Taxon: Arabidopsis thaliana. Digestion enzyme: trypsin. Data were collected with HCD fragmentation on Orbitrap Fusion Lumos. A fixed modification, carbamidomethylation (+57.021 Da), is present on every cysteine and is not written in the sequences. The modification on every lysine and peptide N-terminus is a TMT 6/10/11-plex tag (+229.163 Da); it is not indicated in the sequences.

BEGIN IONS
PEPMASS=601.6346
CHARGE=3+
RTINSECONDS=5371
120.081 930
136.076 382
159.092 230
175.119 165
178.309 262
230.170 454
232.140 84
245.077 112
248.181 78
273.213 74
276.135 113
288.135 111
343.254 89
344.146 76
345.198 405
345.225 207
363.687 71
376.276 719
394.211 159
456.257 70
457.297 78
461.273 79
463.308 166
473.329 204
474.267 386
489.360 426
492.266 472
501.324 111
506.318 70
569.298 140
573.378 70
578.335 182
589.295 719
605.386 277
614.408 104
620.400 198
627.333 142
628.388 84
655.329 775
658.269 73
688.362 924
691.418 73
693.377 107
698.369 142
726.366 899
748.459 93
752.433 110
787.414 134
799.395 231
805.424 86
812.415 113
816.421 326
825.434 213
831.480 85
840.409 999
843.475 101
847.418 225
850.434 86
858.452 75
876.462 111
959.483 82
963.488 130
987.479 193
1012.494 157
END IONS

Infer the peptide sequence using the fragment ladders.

With a charge of 3+, the precursor at m/z 601.6346 amounts to 1801.882 Da as a neutral molecule.

y series (read from the C-terminus; start 19.018, water plus a proton):
y1 175.119: +156.101 = R
y2 232.140: +57.021 = G
y3 345.225: +113.085 = L/I
y4 474.267: +129.042 = E
y5 589.295: +115.028 = D
y6 688.362: +99.067 = V
y7 816.421: +128.059 = Q
y8 963.488: +147.067 = F
From the final y ion to the full peptide (MH+): 839.40 = a gap (residues unknown)

b series, reading in from the N-terminus, initial value a proton (1.007):
b1 345.198: +344.191 = perhaps D, after taking off the terminal +229.16
b2 492.266: +147.068 = F
b3 655.329: +163.063 = Y
b4 726.366: +71.037 = A
b5 840.409: +114.043 = N
b6 987.479: +147.070 = F

From these steps alone: (344.191 Da)FYANFQVDELGR. Each L may be isoleucine.

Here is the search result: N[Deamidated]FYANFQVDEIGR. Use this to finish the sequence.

[TMT6plex]-N[Deamidated] weighs 344.190, for the gap of 344.191.
Calculated mass 1801.884 Da; observed 1801.882 Da.

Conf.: secure
Peak labels:
b5: 840.41
F immonium: 120.08
y6: 688.36
b4: 726.37
b3: 655.33
y5: 589.30
b2: 492.27
cleaved tag: 230.17
b1: 345.20
y4: 474.27
Y immonium: 136.08
y7: 816.42
y7-NH3: 799.40
y3: 345.23
b6: 987.48
y1: 175.12
a3: 627.33
a4: 698.37
y8: 963.49
FQ internal: 276.14
a5: 812.42
DE internal: 245.08
y2: 232.14
a6: 959.48
VDE internal: 344.15
y4-H2O: 456.26